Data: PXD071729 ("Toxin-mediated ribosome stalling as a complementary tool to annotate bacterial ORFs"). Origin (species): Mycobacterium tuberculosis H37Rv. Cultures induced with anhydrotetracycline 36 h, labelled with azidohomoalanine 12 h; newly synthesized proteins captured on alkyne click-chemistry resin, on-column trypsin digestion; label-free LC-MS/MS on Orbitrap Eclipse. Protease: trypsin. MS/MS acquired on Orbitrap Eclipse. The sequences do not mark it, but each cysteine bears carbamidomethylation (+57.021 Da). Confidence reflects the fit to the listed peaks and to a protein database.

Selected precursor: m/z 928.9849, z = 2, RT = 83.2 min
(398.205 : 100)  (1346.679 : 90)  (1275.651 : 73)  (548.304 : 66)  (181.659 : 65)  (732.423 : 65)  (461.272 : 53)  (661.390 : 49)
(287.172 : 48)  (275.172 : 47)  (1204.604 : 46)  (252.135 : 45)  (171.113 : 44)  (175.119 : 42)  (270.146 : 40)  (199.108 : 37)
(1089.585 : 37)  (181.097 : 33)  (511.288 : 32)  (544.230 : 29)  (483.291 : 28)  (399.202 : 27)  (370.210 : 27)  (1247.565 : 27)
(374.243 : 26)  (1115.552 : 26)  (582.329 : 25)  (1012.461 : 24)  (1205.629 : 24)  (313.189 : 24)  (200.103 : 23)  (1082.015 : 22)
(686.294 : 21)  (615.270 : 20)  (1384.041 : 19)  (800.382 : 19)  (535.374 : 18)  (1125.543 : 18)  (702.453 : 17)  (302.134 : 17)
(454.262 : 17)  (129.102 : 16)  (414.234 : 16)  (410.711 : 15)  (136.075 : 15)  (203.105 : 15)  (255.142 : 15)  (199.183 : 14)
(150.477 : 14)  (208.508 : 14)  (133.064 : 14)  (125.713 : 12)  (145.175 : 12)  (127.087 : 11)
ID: PTAQLAADDEIALSSVGAK (99%)
PTMs: none
Calculated mass: 1855.9527 Da
Matched intensity: 64%
Observed mass: 1855.955 Da
Residues whose order the peaks leave open: P1-T2, D9-E10, G17-K19
Peak identities: y3 +GAK 275.172, y4 +V 374.243, y5 +S 461.272, y6 +S 548.304, y7 +L 661.390, y8 +A 732.423, y11 +DEI 1089.585, y12 +D 1204.604, y13 +A 1275.651, y14 +A 1346.679, b2 +PT 199.108, b3 +A 270.146, b4 +Q 398.205, b5 +L 511.288, b6 +A 582.329, b10 1012.461, b11 +I 1125.543, y1-18 129.102, b2-18 181.097, b3-18 252.135, a2 171.113, a4 370.210, a5 483.291, internal-AQ 200.103, internal-AQL 313.189, internal-TAQL 414.234